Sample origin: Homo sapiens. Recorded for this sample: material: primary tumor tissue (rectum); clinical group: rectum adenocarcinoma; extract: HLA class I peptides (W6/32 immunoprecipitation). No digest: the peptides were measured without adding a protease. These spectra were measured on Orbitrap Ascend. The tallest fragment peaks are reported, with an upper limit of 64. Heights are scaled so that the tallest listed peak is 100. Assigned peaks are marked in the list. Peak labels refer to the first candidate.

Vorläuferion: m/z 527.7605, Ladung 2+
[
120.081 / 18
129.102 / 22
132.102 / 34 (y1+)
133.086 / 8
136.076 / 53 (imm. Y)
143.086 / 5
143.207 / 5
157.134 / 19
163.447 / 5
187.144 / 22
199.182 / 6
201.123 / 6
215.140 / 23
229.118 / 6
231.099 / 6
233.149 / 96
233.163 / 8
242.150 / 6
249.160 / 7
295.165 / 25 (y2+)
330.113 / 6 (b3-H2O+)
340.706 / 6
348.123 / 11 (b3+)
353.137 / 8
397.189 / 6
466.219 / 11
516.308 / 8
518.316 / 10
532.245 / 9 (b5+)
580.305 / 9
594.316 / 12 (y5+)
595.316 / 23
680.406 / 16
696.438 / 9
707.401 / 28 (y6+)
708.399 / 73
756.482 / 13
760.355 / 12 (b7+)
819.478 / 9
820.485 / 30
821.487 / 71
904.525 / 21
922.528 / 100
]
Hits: {"EM[Oxidation]ALALDYL": "firm"}
Modified residues: oxidation on M2
Mass error: +1.1 ppm
Observed mass: 1053.506 Da